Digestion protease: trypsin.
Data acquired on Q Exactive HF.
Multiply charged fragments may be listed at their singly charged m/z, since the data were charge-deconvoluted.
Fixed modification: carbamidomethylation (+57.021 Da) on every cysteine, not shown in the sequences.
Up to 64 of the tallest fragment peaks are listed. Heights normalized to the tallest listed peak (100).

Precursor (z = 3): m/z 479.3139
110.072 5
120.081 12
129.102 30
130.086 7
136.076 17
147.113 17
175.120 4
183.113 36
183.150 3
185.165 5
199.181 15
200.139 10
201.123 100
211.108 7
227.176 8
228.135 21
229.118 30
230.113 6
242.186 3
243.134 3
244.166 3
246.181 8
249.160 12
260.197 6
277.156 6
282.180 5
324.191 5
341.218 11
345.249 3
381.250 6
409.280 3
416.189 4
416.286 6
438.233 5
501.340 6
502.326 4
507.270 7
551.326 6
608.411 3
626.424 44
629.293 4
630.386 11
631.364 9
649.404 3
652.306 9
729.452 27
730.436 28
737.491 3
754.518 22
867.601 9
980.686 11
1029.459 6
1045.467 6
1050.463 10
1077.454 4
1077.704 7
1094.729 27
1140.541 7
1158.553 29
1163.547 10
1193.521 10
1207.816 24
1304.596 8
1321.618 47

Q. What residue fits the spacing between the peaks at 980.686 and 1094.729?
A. Delta = 114.043; match: asparagine (N) (residue mass 114.043).

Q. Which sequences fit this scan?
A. EVLNLIKPIAVVK
Confidence in the match: confident, 99%
Close rivals: -

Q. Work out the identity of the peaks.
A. y1 147.113; y2 246.181; y3 345.249; y4 416.286; y6 626.424; y7 754.518; y8 867.601; y9 980.686; y10 1094.729; y11 1207.816; b2 229.118; y1-18 129.102; y1-17 130.086; y7-17 737.491; y10-17 1077.704; b2-18 211.108; b3-18 324.191; b4-18 438.233; a2 201.123; int LI-28 199.181; int LN-28 200.139; int LI 227.176; int LN 228.135; int IK 242.186; int PIA 282.180; int LNL 341.218; int PIAV 381.250

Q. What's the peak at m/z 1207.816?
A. The ion y11 gives the peak at m/z 1207.816; it corresponds to the last 11 residues (LNLIKPIAVVK), charge 1+.